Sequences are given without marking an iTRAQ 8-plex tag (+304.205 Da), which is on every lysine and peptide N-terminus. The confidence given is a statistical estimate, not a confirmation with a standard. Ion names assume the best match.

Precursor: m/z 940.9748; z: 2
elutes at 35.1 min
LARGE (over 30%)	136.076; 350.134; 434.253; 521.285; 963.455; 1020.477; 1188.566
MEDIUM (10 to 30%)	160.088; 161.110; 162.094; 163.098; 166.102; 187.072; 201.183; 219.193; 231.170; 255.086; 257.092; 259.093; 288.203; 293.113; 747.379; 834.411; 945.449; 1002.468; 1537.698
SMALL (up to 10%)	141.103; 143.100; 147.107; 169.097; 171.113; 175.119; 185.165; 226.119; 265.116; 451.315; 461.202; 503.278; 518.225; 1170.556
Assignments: imm Y 136.076; int. PA-CO 141.103; int. PA 169.097; int. GL 171.113; int. EG 187.072; int. GPA 226.119; y2 231.170; int. YE-CO 265.116; int. YE 293.113; int. YEG 350.134; b1 434.253; int. PAYE 461.202; b2-H2O 503.278; int. PAYEG 518.225; b2 521.285; b4 747.379; b5 834.411; b6-H2O 945.449; b6 963.455; b7-H2O 1002.468; b7 1020.477; b9-H2O 1170.556; b9 1188.566; b12 1537.698
Best hit: ESPESEGPAYEGLVL (99%)
Chemical formula: C76[13C]7H129N18[15N]O30
Error: -0.4 ppm
Explained intensity: 74%
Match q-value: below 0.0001
Observed mass: 1879.935 Da

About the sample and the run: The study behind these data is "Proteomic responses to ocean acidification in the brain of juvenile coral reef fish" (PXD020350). Sampled organism(s): Acanthochromis polyacanthus. Recorded for this sample: material: whole brain; time: juvenile, 5 weeks old; extract: protein, tryptic peptides, SCX fractionated; mixed channels: control and elevated CO2 (short-term, long-term, inter-generational) for sensitive and tolerant parental phenotypes. Protease: trypsin. Measurements were performed with Q Exactive HF as the instrument.